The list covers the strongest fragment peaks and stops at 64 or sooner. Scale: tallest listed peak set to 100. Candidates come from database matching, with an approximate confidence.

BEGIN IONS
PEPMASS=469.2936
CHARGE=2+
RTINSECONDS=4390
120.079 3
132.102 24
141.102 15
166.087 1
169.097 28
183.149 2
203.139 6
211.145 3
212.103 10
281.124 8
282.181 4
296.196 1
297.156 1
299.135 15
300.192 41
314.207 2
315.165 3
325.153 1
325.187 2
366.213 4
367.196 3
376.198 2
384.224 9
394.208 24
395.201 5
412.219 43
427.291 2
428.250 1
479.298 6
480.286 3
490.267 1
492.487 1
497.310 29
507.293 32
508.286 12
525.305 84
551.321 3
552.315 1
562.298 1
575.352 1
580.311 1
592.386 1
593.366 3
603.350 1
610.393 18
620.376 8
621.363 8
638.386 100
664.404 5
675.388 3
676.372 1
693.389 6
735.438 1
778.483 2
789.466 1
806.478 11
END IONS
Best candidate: IPNSIIPAL
How sure: 0.99
Alternative assignments: nothing close
Molecular formula: C44H76N10O12
Explained intensity: 88%
Bond coverage: 7 of 8
From protein: Lysophospholipid acyltransferase 5 (LPCAT3, Q6P1A2)
Protein positions: 223-231
Order not shown by the fragments: I1-P2
Interpreted peaks:
m/z 638.386: b6
m/z 525.305: b5
m/z 412.219: b4
m/z 300.192: y3
m/z 507.293: b5-H2O
m/z 497.310: a5
m/z 169.097: PA internal
m/z 394.208: b4-H2O
m/z 132.102: y1
m/z 610.393: a6
m/z 299.135: PNS internal
m/z 141.102: PA-CO internal
m/z 806.478: b8
m/z 212.103: PN internal
m/z 384.224: a4
m/z 620.376: b6-H2O
m/z 621.363: b6-NH3
m/z 281.124: PNS-H2O internal
m/z 203.139: y2
m/z 282.181: y3-H2O
m/z 315.165: NSI internal
m/z 211.145: b2
m/z 325.187: b3
m/z 778.483: a8
m/z 183.149: a2
m/z 314.207: SII internal
m/z 735.438: b7
m/z 297.156: NSI-H2O internal
m/z 296.196: SII-H2O internal
m/z 428.250: NSII internal

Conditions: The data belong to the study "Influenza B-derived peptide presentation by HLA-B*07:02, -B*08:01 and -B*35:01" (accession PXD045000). Sample source (organism): Homo sapiens. Recorded for this sample: strain: C1R.B*35:01; material: B-lymphoblastoid cells; genotype: transfected with HLA-B*35:01; treatment: uninfected; extract: HLA class I peptides immunopurified with W6/32 antibody; fraction: pool 2. No enzymatic digestion preceded the measurement of these peptides. Mass spectrometer: Q Exactive.